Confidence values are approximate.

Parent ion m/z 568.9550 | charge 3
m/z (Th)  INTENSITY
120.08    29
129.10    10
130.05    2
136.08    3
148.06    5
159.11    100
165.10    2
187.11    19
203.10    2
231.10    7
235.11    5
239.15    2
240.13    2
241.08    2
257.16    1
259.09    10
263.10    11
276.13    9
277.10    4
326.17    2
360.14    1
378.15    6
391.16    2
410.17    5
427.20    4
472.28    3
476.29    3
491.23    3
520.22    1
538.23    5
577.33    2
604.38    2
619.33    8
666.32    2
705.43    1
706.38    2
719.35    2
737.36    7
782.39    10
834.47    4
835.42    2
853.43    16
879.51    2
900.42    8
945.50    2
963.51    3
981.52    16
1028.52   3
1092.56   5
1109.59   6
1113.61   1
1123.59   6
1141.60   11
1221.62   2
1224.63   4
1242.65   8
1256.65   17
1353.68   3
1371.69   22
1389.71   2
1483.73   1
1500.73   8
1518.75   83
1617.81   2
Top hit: SVFDFQKAYKLTEE
Probability: 99%
Mods: none | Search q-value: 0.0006 | Protein: Deoxyribonuclease gamma (DNASE1L3, Q13609) | Residues: 253-266 | Precursor neutral mass: 1703.843 Da | Residues whose order the peaks leave open: none
Ion assignments: 148.06 y1 | 277.10 y2 | 378.15 y3 | 491.23 y4 | 619.33 y5 | 782.39 y6 | 853.43 y7 | 981.52 y8 | 1109.59 y9 | 1256.65 y10 | 1371.69 y11 | 1518.75 y12 | 1617.81 y13 | 187.11 b2 | 130.05 y1-H2O | 259.09 y2-H2O | 360.14 y3-H2O | 835.42 y7-H2O | 963.51 y8-H2O | 1092.56 y9-NH3 | 1353.68 y11-H2O | 1500.73 y12-H2O | 159.11 a2 | 203.10 int(TE-CO) | 231.10 int(TE) | 235.11 int(AY) | 257.16 int(QK) | 263.10 int(FD) | 276.13 int(FQ) | 391.16 int(DFQ) | 410.17 int(FDF) | 472.28 int(KLTE) | 476.29 int(AYKL) | 538.23 int(FDFQ) | 120.08 imm. F | 136.08 imm. Y

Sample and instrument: The study covers Homo sapiens and Human immunodeficiency virus 1. The sample: strain: CD4.221-C*12:02; material: B lymphoblastoid cells; treatment: HIV-1 NL4-3 PolV472A infection; genotype: virus Pol V472A mutant; time: 3 days post infection; extract: HLA class I peptides (W6/32 immunoprecipitation); fraction: even fraction pool. Prep note: protease digestion skipped. The instrument used was Q Exactive HF.